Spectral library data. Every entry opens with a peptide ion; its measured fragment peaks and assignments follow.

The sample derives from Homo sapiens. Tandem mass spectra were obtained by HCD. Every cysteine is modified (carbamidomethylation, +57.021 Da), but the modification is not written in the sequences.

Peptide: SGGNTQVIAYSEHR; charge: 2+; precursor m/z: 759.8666
110.07	67	immonium H
129.10	77	?
130.08	41	?
145.06	67	b2
147.11	112	?
169.13	151	?
175.12	225	y1
185.09	75	?
187.14	39	?
197.13	94	?
202.08	71	b3
213.09	144	?
215.14	57	?
216.10	57	NT internal
229.09	48	GGN internal
230.11	100	TQ internal
240.13	57	?
243.13	41	?
258.14	203	?
271.10	72	?
273.12	52	GNT internal
276.16	148	?
284.16	39	?
288.13	39	a4
295.15	62	y2-17
296.14	40	?
300.12	66	?
312.15	44	?
312.18	299	y2
316.12	145	b4
329.18	47	TQV internal
330.14	51	GGNT internal
339.13	44	?
354.14	52	SEH internal
357.14	78	?
382.14	69	?
389.24	173	?
395.20	50	?
399.16	142	b5-18
400.15	85	b5-17
410.19	48	?
416.19	51	?
417.17	213	b5
434.20	53	?
441.22	54	y3
442.23	135	?
488.31	70	?
493.23	36	?
502.23	174	?
507.22	41	?
510.19	96	?
511.17	41	?
516.23	361	?
527.22	120	b6-18
528.20	122	b6-17
528.25	196	y4
532.26	41	?
545.23	71	b6
551.77	70	?
565.76	133	?
599.27	56	?
609.26	40	?
622.31	45	?
625.37	63	?
626.29	73	b7-18
627.27	78	b7-17
644.30	74	b7
652.80	45	?
653.84	92	?
686.83	50	?
691.32	315	y5
696.41	38	?
708.33	39	?
711.35	37	?
736.32	52	?
745.33	47	y6-17
750.87	42	?
762.35	806	y6
767.34	35	?
774.39	52	?
783.44	89	?
823.36	44	?
858.41	76	y7-17
875.44	999	y7
894.40	85	?
920.49	125	?
957.48	36	y8-17
974.50	561	y8
984.49	37	?
993.43	76	?
1003.46	54	?
1031.45	137	?
1049.54	80	?
1085.54	88	y9-17
1090.45	53	?
1102.56	311	y9
1108.46	116	?
1130.52	91	?
1203.61	151	y10
1243.61	42	?
Probability: 0.99

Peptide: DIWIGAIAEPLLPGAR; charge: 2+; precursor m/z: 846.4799
120.08	146	?
129.10	67	?
130.07	38	?
132.08	33	?
136.08	88	?
141.10	70	?
143.08	38	?
147.11	24	?
155.08	34	PG internal
157.13	29	AI-28 internal
159.09	999	immonium W
159.11	34	?
175.12	125	y1
179.05	32	?
183.11	26	?
183.15	106	PL-28 internal
185.13	38	AI internal
187.09	76	?
187.11	51	?
197.13	26	?
200.14	28	?
201.12	156	a2
211.14	78	PL internal
226.12	71	PGA internal
229.12	137	b2
230.08	36	?
232.14	29	?
242.15	91	IGA internal
243.11	30	?
254.15	31	?
261.16	29	?
272.18	221	IW-28 internal
284.12	26	?
286.14	34	?
300.17	202	IW internal
301.12	30	?
304.10	24	?
329.15	26	?
330.04	90	?
340.20	27	?
344.13	35	?
355.16	23	?
357.18	82	?
370.18	67	?
371.21	134	?
372.19	30	?
383.20	158	y4-17
397.19	88	?
400.23	479	y4
415.20	358	b3
418.22	72	?
425.18	121	?
425.24	32	?
428.23	34	WIGA internal
443.19	39	?
470.26	35	?
496.29	24	y5-17
502.30	30	?
513.32	39	y5
522.25	25	?
525.25	28	?
528.28	37	b4
541.32	26	?
543.26	88	?
554.30	24	?
557.24	24	?
585.30	68	b5
604.28	94	?
611.32	27	?
628.34	25	a6
638.33	23	b6-18
654.26	27	?
656.34	203	b6
672.27	80	?
705.33	217	?
706.32	23	?
706.43	24	y7-17
723.45	871	y7
723.58	32	?
727.39	25	?
769.42	26	b7
782.37	30	?
804.40	204	?
834.49	74	y8-18
841.46	27	?
852.50	236	y8
853.49	97	?
881.42	33	?
923.53	644	y9
951.47	211	?
1022.51	82	?
1036.62	267	y10
1107.66	154	y11
1137.53	74	?
1164.68	709	y12
1249.61	37	?
1251.58	99	?
1252.57	27	?
1267.59	23	?
1277.76	166	y13
Probability: 0.99